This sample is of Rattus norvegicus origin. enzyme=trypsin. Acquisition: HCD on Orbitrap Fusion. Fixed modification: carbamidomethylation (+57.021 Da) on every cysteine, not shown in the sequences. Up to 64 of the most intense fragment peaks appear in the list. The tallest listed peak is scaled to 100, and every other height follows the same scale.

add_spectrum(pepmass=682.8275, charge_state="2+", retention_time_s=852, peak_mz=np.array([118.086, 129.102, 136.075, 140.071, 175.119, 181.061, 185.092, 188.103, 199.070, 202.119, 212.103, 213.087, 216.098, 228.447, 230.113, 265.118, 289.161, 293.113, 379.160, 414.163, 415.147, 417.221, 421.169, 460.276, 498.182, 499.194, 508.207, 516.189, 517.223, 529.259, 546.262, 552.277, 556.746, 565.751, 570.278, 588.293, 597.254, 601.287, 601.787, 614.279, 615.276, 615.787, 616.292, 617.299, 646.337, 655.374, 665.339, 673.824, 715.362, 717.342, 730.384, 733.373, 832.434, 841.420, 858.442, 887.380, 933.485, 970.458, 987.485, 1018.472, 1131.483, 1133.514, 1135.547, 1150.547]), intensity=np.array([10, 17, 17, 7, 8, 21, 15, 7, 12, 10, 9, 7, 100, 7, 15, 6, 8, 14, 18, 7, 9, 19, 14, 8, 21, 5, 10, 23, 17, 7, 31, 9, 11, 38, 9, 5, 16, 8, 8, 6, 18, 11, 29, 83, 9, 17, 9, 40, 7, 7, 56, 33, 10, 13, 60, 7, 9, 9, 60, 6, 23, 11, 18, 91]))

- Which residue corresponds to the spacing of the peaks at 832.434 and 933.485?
  The gap equals 101.051 and corresponds to threonine (T), which has a residue mass of 101.048.

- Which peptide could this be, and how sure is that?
  QTSDTVSGEKDVV
Posterior probability: 0.99

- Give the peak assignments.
  673.824 = prec-H2O++ | 565.751 = b11-H2O++ | 733.373 = y7 | 1131.483 = b11-NH3 | 516.189 = b5-NH3 | 1135.547 = y11 | 230.113 = b2 | 202.119 = a2 | 832.434 = y8 | 118.086 = y1 | 212.103 = b2-H2O | 933.485 = y9 | 646.337 = y6 | 415.147 = b4-NH3 | 460.276 = y4 | 715.362 = y7-H2O | 414.163 = b4-H2O | 887.380 = b9-H2O | 213.087 = b2-NH3 | 614.279 = b6-H2O

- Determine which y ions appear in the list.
  y1, y4, y6, y7, y8, y9 and y11.

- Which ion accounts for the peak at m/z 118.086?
  The identity of the m/z 118.086 peak is y1: the last residue (V), charge 1+.

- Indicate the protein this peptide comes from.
  Collagen alpha-3(VI) chain (Col6a3, A0A8I6AHL9), residues 1017 to 1029; number of other genes with the same peptide: 1.